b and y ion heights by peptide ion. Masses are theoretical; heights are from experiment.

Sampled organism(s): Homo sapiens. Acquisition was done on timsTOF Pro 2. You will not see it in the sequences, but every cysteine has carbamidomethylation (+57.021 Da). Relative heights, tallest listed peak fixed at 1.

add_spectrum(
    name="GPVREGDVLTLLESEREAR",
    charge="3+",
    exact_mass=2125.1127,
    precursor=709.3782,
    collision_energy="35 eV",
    peakList=[(246.16, 0.24, "y2"), (270.15, 0.10, "b5²⁺"), (374.19, 1.00, "y6²⁺"), (375.20, 0.09, "y3"), (410.25, 0.42, "b4"), (438.71, 0.23, "y7²⁺"), (462.25, 0.22, "b9²⁺"), (495.25, 0.35, "y8²⁺"), (512.77, 0.72, "b10²⁺"), (539.29, 0.22, "b5"), (551.80, 0.19, "y9²⁺"), (569.32, 0.40, "b11²⁺"), (602.32, 0.37, "y10²⁺"), (658.86, 0.44, "y11²⁺"), (708.40, 0.36, "y12²⁺"), (711.34, 0.39, "b7"), (747.37, 0.11, "y6"), (765.91, 0.78, "y13²⁺"), (810.41, 0.42, "b8"), (858.94, 0.09, "y15²⁺"), (876.47, 0.19, "b16²⁺"), (923.49, 0.40, "b9"), (940.99, 0.09, "b17²⁺"), (989.50, 0.10, "y8"), (1024.54, 0.27, "b10"), (1102.59, 0.10, "y9"), (1137.63, 0.09, "b11"), (1595.83, 0.26, "b15")]
)

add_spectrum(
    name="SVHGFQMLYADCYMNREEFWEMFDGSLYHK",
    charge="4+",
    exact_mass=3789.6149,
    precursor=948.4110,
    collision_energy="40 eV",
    peakList=[(284.17, 0.24, "y2"), (324.17, 0.33, "b3"), (352.69, 0.71, "y6²⁺"), (381.19, 0.21, "b4"), (410.20, 0.34, "y7²⁺"), (447.24, 0.12, "y3"), (450.72, 0.60, "b8²⁺"), (528.26, 0.28, "b5"), (532.26, 0.26, "b9²⁺"), (560.32, 0.38, "y4"), (567.77, 0.66, "b10²⁺"), (656.32, 0.64, "b6"), (704.37, 0.10, "y6"), (705.30, 0.36, "b12²⁺"), (787.36, 0.11, "b7"), (819.40, 0.57, "y7"), (900.44, 0.26, "b8"), (966.47, 0.52, "y8"), (987.45, 0.12, "y15²⁺"), (1051.95, 0.71, "b17²⁺"), (1063.50, 0.22, "b9"), (1097.51, 0.58, "y9"), (1109.99, 1.00, "y17²⁺"), (1116.47, 0.28, "b18²⁺"), (1190.00, 0.24, "b19²⁺"), (1191.52, 0.54, "y18²⁺"), (1226.55, 0.23, "y10"), (1271.53, 0.65, "y19²⁺"), (1283.04, 0.51, "b20²⁺"), (1329.05, 0.10, "y20²⁺"), (1347.56, 0.12, "b21²⁺"), (1364.57, 0.23, "y21²⁺"), (1412.63, 0.69, "y11"), (1413.08, 0.27, "b22²⁺"), (1446.10, 0.11, "y22²⁺"), (1502.64, 0.50, "y23²⁺")]
)

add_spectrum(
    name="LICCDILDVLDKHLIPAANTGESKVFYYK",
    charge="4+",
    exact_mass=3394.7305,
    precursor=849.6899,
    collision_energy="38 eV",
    peakList=[(227.18, 0.34, "b2"), (310.18, 0.30, "y2"), (387.21, 0.31, "b3"), (467.76, 1.00, "y7²⁺"), (473.24, 0.11, "y3"), (532.28, 0.71, "y8²⁺"), (560.79, 0.29, "y9²⁺"), (611.31, 0.43, "y10²⁺"), (620.31, 0.33, "y4"), (662.26, 0.51, "b5"), (668.33, 0.13, "y11²⁺"), (719.38, 0.11, "y5"), (739.37, 0.51, "y13²⁺"), (775.35, 0.51, "b6"), (787.90, 0.55, "y14²⁺"), (798.40, 0.52, "b13²⁺"), (844.44, 0.48, "y15²⁺"), (888.43, 0.30, "b7"), (969.51, 0.43, "y17²⁺"), (995.53, 0.60, "b17²⁺"), (1063.55, 0.25, "y8"), (1120.57, 0.29, "y9"), (1138.59, 0.24, "b20²⁺"), (1147.61, 0.11, "y20²⁺"), (1231.62, 0.26, "b22²⁺"), (1254.66, 0.11, "y22²⁺"), (1311.20, 0.25, "y23²⁺"), (1425.26, 0.78, "y25²⁺"), (1574.78, 0.11, "y14")]
)

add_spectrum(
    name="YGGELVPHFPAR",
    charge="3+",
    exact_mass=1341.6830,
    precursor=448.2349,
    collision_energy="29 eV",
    peakList=[(314.17, 1.00, "y5²⁺"), (343.21, 0.68, "y3"), (362.70, 0.10, "y6²⁺"), (407.16, 0.34, "b4"), (490.28, 0.13, "y4"), (627.34, 0.10, "y5"), (724.39, 0.63, "y6"), (823.46, 0.28, "y7")]
)

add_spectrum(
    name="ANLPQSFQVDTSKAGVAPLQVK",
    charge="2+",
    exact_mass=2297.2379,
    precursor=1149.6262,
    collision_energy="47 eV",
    peakList=[(299.17, 0.18, "b3"), (524.28, 1.00, "b5"), (611.31, 0.54, "b6"), (985.51, 0.61, "b9"), (1198.72, 0.35, "y12")]
)

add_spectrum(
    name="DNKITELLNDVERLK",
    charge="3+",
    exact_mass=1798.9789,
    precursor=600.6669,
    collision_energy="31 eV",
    peakList=[(260.20, 0.59, "y2"), (437.24, 0.13, "y7²⁺"), (471.26, 0.98, "b4"), (545.34, 0.29, "y4"), (572.30, 0.65, "b5"), (644.41, 0.69, "y5"), (665.37, 1.00, "y11²⁺"), (701.35, 0.81, "b6"), (759.44, 0.13, "y6"), (770.90, 0.15, "b13²⁺"), (814.43, 0.48, "b7"), (873.48, 0.24, "y7")]
)

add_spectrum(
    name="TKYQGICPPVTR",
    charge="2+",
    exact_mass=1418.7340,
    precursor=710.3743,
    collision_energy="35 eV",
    peakList=[(230.15, 0.96, "b2"), (393.21, 0.19, "b3"), (472.29, 0.49, "y4"), (569.34, 0.21, "y5"), (691.38, 0.53, "b6"), (729.37, 0.77, "y6"), (899.48, 0.77, "y8"), (1027.54, 0.51, "y9"), (1190.60, 1.00, "y10")]
)

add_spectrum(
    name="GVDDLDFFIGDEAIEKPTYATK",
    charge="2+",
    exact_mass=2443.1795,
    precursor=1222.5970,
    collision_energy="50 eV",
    peakList=[(482.26, 0.34, "y4"), (680.36, 0.27, "y6"), (762.33, 0.24, "b7"), (909.40, 0.24, "b8"), (1022.48, 0.54, "b9"), (1079.50, 0.88, "b10"), (1194.53, 0.24, "b11"), (1250.66, 0.68, "y11"), (1422.71, 0.63, "y13"), (1535.80, 1.00, "y14")]
)